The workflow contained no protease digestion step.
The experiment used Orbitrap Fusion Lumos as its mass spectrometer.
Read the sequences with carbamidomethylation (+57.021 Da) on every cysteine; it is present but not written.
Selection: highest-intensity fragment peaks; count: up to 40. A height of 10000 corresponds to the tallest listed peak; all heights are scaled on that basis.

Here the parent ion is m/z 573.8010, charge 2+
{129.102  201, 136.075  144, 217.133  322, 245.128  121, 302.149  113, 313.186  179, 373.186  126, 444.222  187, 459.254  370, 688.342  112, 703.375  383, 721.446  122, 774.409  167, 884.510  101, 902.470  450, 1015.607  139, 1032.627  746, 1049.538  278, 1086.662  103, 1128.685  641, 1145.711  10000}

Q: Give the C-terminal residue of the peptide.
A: Glutamine, symbol Q.

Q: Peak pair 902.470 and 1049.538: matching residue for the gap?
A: Delta = 147.068; match: phenylalanine (F) (residue mass 147.068).

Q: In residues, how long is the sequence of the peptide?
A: Residue count: 11.

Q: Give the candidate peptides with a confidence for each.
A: PFGAAPFPSKQ - firm, 99%

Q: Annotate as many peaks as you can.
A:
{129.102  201 [?], 136.075  144 [?], 217.133  322 [a2], 245.128  121 [b2], 302.149  113 [b3], 313.186  179 [?], 373.186  126 [b4], 444.222  187 [b5], 459.254  370 [y4], 688.342  112 [b7], 703.375  383 [y6], 721.446  122 [?], 774.409  167 [y7], 884.510  101 [?], 902.470  450 [y9], 1015.607  139 [?], 1032.627  746 [?], 1049.538  278 [y10], 1086.662  103 [?], 1128.685  641 [?], 1145.711  10000 [?]}

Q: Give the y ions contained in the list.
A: y4, y6, y7, y9 and y10.

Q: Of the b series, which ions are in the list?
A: b2, b3, b4, b5 and b7.

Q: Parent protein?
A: Putative BMP-2-inducible kinase-like protein (BMP2KL, Q5H9B9, Homo sapiens), residues 401 to 411 (other genes whose proteins hold it: 1).